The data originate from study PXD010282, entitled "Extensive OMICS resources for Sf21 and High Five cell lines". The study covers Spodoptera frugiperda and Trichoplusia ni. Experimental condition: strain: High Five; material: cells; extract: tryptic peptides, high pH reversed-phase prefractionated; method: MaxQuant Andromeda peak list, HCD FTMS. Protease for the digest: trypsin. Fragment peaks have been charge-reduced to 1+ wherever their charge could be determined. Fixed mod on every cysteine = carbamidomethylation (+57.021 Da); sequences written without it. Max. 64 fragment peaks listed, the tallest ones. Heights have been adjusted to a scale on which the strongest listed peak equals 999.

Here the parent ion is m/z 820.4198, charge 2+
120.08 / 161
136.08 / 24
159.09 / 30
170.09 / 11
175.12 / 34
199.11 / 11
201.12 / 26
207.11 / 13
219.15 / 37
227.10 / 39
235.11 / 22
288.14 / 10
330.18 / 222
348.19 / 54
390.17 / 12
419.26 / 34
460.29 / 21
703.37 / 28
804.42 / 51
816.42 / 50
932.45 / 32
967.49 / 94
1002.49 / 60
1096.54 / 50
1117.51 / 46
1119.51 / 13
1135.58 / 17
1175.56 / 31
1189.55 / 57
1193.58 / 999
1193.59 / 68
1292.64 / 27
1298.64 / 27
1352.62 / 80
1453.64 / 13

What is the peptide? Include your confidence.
{"ISFVPEYTNEVVSR": "99%"}

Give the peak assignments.
175.12 [y1], 460.29 [y4], 703.37 [y6], 804.42 [y7], 967.49 [y8], 1096.54 [y9], 1193.58 [y10], 1292.64 [y11], 201.12 [b2], 348.19 [b3], 1175.56 [y10-H2O], 330.18 [b3-H2O], 199.11 [internal PE-CO], 207.11 [internal SF-CO], 227.10 [internal PE], 235.11 [internal SF], 390.17 [internal PEY], 120.08 [immonium F], 136.08 [immonium Y]

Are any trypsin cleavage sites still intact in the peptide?
The peptide contains none.